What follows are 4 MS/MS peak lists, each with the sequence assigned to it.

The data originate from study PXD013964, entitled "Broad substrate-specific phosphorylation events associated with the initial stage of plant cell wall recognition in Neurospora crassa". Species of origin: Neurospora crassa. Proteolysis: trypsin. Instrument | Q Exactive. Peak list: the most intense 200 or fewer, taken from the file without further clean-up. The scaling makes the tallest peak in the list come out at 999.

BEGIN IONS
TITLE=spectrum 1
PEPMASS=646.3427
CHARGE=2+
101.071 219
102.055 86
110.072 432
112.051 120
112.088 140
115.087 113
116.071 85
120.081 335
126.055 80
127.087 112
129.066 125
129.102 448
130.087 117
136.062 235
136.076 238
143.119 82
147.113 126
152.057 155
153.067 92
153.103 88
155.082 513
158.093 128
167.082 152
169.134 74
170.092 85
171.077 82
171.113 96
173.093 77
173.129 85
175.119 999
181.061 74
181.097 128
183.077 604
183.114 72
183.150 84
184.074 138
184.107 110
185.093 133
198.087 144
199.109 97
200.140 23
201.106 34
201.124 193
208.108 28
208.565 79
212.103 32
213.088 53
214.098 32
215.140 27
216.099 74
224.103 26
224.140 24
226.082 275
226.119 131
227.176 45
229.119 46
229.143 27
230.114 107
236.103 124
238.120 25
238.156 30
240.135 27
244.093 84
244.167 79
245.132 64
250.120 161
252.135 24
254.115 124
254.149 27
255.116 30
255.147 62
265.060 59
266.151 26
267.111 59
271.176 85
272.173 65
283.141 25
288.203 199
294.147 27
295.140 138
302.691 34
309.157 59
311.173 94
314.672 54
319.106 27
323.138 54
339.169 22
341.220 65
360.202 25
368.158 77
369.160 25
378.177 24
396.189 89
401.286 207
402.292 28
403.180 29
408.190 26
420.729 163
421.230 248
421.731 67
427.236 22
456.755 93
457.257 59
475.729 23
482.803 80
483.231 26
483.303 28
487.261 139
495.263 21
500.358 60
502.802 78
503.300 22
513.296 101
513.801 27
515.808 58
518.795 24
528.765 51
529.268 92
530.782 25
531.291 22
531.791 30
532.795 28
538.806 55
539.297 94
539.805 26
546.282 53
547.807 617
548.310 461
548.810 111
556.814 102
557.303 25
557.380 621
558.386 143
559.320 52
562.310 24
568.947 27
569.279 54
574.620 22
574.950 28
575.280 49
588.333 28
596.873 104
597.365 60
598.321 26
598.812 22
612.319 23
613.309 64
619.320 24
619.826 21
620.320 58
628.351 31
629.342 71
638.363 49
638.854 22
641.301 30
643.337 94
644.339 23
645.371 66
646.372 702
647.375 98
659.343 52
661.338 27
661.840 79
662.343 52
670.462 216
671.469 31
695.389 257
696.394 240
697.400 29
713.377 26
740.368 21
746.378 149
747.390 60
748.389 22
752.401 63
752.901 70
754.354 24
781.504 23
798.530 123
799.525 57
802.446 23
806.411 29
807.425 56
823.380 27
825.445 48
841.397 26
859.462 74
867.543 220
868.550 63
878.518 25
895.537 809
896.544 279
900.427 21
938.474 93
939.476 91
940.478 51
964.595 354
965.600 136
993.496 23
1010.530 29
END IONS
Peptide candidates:
1. GATPS[Phospho]QIGVILR (prob. 99%)
Taxon: Neurospora crassa
Peak labels: [(175.119, "y1"), (288.203, "y2"), (401.286, "y3"), (500.358, "y4"), (557.380, "y5"), (670.462, "y6"), (531.791, "y9²⁺"), (129.066, "b2"), (230.114, "b3"), (158.093, "y1-NH3"), (271.176, "y2-NH3"), (867.543, "y8-H3PO4"), (964.595, "y9-H3PO4"), (482.803, "y9-H3PO4²⁺"), (212.103, "b3-H2O"), (309.157, "b4-H2O"), (396.189, "b5-H3PO4"), (101.071, "a2"), (112.088, "imm. R-NH3"), (402.292, "y3 13C"), (483.303, "y9-H3PO4²⁺ 13C"), (558.386, "y5 13C"), (671.469, "y6 13C"), (868.550, "y8-H3PO4 13C"), (965.600, "y9-H3PO4 13C")]

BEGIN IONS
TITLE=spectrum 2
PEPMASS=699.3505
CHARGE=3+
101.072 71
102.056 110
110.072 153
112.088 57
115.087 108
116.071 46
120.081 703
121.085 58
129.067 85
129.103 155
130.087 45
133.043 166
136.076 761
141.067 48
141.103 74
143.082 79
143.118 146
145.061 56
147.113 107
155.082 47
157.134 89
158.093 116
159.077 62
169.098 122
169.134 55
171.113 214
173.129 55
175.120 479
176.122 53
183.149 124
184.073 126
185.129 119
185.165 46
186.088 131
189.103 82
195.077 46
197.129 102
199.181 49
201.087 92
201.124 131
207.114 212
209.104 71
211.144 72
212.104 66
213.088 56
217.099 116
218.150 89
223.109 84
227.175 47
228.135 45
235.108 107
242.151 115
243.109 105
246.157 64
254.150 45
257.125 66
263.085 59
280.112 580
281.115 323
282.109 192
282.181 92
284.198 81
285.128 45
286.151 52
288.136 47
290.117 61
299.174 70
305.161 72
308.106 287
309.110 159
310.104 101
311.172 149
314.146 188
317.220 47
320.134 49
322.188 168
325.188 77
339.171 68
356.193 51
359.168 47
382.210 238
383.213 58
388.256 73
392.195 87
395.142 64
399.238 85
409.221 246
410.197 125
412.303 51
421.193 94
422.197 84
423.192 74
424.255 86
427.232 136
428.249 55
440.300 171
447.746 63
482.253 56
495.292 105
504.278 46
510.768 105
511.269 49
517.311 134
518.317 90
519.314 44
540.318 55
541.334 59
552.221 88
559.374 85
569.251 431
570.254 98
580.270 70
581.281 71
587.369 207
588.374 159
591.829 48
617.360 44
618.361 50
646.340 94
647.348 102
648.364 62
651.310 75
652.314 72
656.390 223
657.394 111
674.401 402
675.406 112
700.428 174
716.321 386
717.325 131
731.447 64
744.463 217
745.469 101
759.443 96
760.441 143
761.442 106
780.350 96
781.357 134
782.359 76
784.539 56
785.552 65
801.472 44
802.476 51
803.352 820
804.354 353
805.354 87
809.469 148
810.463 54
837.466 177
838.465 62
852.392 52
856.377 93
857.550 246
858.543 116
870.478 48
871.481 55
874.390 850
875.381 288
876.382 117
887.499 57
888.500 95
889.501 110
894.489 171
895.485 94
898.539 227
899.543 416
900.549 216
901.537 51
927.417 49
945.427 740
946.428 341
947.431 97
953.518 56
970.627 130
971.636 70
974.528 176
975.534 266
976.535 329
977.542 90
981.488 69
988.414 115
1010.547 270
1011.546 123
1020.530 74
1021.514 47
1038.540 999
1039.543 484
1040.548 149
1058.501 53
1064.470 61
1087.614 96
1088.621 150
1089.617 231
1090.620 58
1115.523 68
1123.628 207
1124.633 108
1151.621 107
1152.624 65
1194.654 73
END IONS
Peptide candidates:
1. RIGLFSYGSGLAASFC[Carbamidomethyl]SFR (prob. 99%)
Taxon: Neurospora crassa
Peak labels: [(175.120, "y1"), (322.188, "y2"), (409.221, "y3"), (569.251, "y4"), (285.128, "y4²⁺"), (716.321, "y5"), (803.352, "y6"), (874.390, "y7"), (945.427, "y8"), (440.300, "b4"), (587.369, "b5"), (674.401, "b6"), (837.466, "b7"), (894.489, "b8"), (447.746, "b8²⁺"), (1038.540, "b10"), (1151.621, "b11"), (647.348, "b13²⁺"), (158.093, "y1-NH3"), (305.161, "y2-NH3"), (392.195, "y3-NH3"), (552.221, "y4-NH3"), (856.377, "y7-H2O"), (927.417, "y8-H2O"), (656.390, "b6-H2O"), (482.253, "b9-H2O²⁺"), (1020.530, "b10-H2O"), (1021.514, "b10-NH3"), (510.768, "b10-H2O²⁺"), (412.303, "a4"), (559.374, "a5"), (809.469, "a7"), (1010.547, "a10"), (1123.628, "a11"), (115.087, "internal AA-CO"), (141.067, "internal AS-H2O"), (143.082, "internal AA"), (143.118, "internal IG-CO"), (145.061, "internal GS"), (157.134, "internal LA-CO"), (159.077, "internal AS"), (171.113, "internal IG"), (185.129, "internal LA"), (207.114, "internal FS-CO"), (217.099, "internal FS-H2O"), (235.108, "internal FS"), (242.151, "internal GLA"), (280.112, "internal FC[Carbamidomethyl]-CO"), (284.198, "internal IGL"), (308.106, "internal FC[Carbamidomethyl]"), (395.142, "internal SFC[Carbamidomethyl]"), (112.088, "imm. R-NH3"), (120.081, "imm. F"), (133.043, "imm. C(cam)"), (136.076, "imm. Y"), (121.085, "imm. F 13C"), (176.122, "y1 13C"), (511.269, "b10-H2O²⁺ 13C"), (570.254, "y4 13C"), (588.374, "b5 13C"), (657.394, "b6-H2O 13C"), (675.406, "b6 13C"), (717.325, "y5 13C"), (804.354, "y6 13C"), (805.354, "y6 13C2"), (838.465, "b7 13C"), (895.485, "b8 13C"), (946.428, "y8 13C"), (947.431, "y8 13C2"), (1011.546, "a10 13C"), (1039.543, "b10 13C"), (1040.548, "b10 13C2"), (1124.633, "a11 13C"), (1152.624, "b11 13C")]

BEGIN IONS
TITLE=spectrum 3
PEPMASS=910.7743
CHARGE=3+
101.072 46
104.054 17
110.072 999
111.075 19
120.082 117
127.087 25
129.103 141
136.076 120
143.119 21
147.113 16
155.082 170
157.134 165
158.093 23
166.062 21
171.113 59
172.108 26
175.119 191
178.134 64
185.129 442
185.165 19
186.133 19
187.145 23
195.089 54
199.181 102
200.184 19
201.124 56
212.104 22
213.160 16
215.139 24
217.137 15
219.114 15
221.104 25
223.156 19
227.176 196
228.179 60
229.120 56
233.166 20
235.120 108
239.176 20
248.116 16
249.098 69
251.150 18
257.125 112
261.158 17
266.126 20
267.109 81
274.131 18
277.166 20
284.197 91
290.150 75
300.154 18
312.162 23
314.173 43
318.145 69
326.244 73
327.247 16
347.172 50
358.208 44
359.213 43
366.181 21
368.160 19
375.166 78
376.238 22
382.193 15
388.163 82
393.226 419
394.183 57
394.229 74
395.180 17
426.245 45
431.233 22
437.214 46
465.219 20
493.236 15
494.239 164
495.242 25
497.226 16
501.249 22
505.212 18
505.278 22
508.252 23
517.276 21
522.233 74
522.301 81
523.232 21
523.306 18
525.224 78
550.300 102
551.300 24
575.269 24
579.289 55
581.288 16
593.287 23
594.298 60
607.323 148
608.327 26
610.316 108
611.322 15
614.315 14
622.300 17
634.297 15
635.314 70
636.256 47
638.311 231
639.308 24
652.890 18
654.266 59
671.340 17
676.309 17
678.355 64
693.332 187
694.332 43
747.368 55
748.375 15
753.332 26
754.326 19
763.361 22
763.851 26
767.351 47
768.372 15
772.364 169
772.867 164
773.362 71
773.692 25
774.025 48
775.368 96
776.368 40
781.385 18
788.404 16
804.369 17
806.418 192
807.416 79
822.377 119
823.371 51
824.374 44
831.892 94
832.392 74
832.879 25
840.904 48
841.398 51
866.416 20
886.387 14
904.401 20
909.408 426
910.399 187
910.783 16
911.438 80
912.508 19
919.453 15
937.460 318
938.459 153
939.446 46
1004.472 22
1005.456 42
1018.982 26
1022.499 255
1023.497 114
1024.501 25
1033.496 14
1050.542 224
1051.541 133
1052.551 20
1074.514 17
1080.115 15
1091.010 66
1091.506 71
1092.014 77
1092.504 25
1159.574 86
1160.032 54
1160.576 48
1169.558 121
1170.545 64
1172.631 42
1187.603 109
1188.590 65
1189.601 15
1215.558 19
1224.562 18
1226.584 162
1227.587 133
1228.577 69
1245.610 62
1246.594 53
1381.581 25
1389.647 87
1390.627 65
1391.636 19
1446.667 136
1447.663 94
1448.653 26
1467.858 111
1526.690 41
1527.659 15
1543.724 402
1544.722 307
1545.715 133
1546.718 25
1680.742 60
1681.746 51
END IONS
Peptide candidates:
1. IAVEHGAQMIHPGYGFLSENADFAR (prob. 99%)
Taxon: Neurospora crassa
Peak labels: [(175.119, "y1"), (393.226, "y3"), (508.252, "y4"), (579.289, "y5"), (290.150, "y5²⁺"), (693.332, "y6"), (347.172, "y6²⁺"), (822.377, "y7"), (1022.499, "y9"), (1169.558, "y10"), (1226.584, "y11"), (1389.647, "y12"), (1446.667, "y13"), (1543.724, "y14"), (772.364, "y14²⁺"), (840.904, "y15²⁺"), (1091.010, "y20²⁺"), (185.129, "b2"), (284.197, "b3"), (550.300, "b5"), (607.323, "b6"), (678.355, "b7"), (806.418, "b8"), (937.460, "b9"), (1050.542, "b10"), (1187.603, "b11"), (594.298, "b11²⁺"), (671.340, "b13²⁺"), (781.385, "b15²⁺"), (158.093, "y1-NH3"), (676.309, "y6-NH3"), (804.369, "y7-H2O"), (1004.472, "y9-H2O"), (1005.456, "y9-NH3"), (1526.690, "y14-NH3"), (763.361, "y14-H2O²⁺"), (763.851, "y14-NH3²⁺"), (831.892, "y15-H2O²⁺"), (1215.558, "y22-NH3²⁺"), (788.404, "b8-H2O"), (919.453, "b9-H2O"), (157.134, "a2"), (522.301, "a5"), (910.783, "precursor³⁺"), (127.087, "internal PG-CO"), (143.119, "internal AV-CO"), (155.082, "internal PG"), (171.113, "internal AV"), (195.089, "internal HG"), (201.124, "internal LS"), (219.114, "internal FA"), (223.156, "internal IH-CO"), (229.120, "internal VE"), (233.166, "internal FL-CO"), (235.120, "internal HP"), (249.098, "internal EH-H2O"), (251.150, "internal IH"), (257.125, "internal GAQ"), (261.158, "internal FL"), (266.126, "internal HGA"), (267.109, "internal EH"), (300.154, "internal AVE"), (318.145, "internal PGY"), (366.181, "internal VEH"), (368.160, "internal YGF"), (375.166, "internal PGYG"), (382.193, "internal MIH"), (388.163, "internal GAQM"), (394.183, "internal HGAQ"), (437.214, "internal AVEH"), (522.233, "internal PGYGF"), (101.072, "imm. Q"), (104.054, "imm. M"), (110.072, "imm. H"), (120.082, "imm. F"), (136.076, "imm. Y"), (111.075, "imm. H 13C"), (186.133, "b2 13C"), (394.229, "y3 13C"), (523.232, "internal PGYGF 13C"), (523.306, "a5 13C"), (551.300, "b5 13C"), (608.327, "b6 13C"), (694.332, "y6 13C"), (772.867, "y14²⁺ 13C"), (773.362, "y14²⁺ 13C2"), (807.416, "b8 13C"), (832.392, "y15-H2O²⁺ 13C"), (841.398, "y15²⁺ 13C"), (938.459, "b9 13C"), (1023.497, "y9 13C"), (1024.501, "y9 13C2"), (1051.541, "b10 13C"), (1052.551, "b10 13C2"), (1091.506, "y20²⁺ 13C"), (1092.014, "y20²⁺ 13C2"), (1227.587, "y11 13C"), (1447.663, "y13 13C"), (1544.722, "y14 13C"), (1545.715, "y14 13C2"), (1546.718, "y14 13C3")]

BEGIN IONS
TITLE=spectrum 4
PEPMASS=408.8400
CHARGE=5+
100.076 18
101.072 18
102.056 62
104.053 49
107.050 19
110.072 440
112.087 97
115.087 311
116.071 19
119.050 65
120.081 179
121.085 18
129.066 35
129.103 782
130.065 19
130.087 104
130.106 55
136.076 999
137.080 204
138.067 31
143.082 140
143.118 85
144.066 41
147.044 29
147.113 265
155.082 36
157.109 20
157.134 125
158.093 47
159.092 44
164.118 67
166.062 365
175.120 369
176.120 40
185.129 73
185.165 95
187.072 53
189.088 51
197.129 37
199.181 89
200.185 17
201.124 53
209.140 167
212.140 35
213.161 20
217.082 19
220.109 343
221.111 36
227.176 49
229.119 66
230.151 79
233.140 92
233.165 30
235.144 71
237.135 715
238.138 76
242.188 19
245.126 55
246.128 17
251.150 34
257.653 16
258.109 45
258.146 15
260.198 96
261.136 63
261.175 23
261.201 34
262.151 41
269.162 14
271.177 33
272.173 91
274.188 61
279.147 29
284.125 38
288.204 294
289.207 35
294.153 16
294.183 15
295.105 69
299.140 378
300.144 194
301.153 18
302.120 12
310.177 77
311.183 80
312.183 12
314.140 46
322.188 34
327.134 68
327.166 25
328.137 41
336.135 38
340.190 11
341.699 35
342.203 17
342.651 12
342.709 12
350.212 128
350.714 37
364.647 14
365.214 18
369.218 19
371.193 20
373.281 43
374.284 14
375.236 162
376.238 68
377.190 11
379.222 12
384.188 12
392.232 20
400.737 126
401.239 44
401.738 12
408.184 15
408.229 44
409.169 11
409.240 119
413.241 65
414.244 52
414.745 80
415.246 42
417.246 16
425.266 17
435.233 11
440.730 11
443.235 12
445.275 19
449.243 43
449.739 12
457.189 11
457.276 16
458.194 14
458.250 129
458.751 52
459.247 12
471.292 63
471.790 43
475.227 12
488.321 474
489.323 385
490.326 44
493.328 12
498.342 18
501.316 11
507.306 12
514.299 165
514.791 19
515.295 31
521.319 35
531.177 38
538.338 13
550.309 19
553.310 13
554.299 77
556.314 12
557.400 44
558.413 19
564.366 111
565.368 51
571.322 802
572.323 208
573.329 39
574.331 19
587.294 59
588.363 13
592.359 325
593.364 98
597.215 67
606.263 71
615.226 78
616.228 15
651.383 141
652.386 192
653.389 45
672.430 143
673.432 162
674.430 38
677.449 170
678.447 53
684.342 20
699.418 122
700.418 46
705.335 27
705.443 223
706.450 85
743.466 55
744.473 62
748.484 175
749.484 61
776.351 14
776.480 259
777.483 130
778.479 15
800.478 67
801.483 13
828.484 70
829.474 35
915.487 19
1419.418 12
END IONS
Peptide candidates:
1. VHPGRPIAIALDTKGPEIR (prob. 99%)
Taxon: Neurospora crassa
Peak labels: [(175.120, "y1"), (288.204, "y2"), (417.246, "y3"), (514.299, "y4"), (257.653, "y4²⁺"), (571.322, "y5"), (699.418, "y6"), (350.212, "y6²⁺"), (400.737, "y7²⁺"), (915.487, "y8"), (458.250, "y8²⁺"), (514.791, "y9²⁺"), (550.309, "y10²⁺"), (342.203, "y16⁵⁺"), (237.135, "b2"), (828.484, "b8"), (414.745, "b8²⁺"), (471.292, "b9²⁺"), (157.109, "y1-H2O"), (158.093, "y1-NH3"), (271.177, "y2-NH3"), (553.310, "y5-H2O"), (554.299, "y5-NH3"), (341.699, "y6-NH3²⁺"), (449.243, "y8-H2O²⁺"), (449.739, "y8-NH3²⁺"), (209.140, "a2"), (284.125, "internal GPE"), (311.183, "internal PGR"), (340.190, "internal PEI"), (413.241, "internal IALD"), (521.319, "internal PGRPI"), (592.359, "internal PGRPIA"), (102.056, "imm. E"), (110.072, "imm. H"), (112.087, "imm. R-NH3"), (238.138, "b2 13C"), (289.207, "y2 13C"), (312.183, "internal PGR 13C"), (350.714, "y6²⁺ 13C"), (401.239, "y7²⁺ 13C"), (401.738, "y7²⁺ 13C2"), (415.246, "b8²⁺ 13C"), (458.751, "y8²⁺ 13C"), (471.790, "b9²⁺ 13C"), (572.323, "y5 13C"), (573.329, "y5 13C2"), (574.331, "y5 13C3"), (593.364, "internal PGRPIA 13C"), (700.418, "y6 13C")]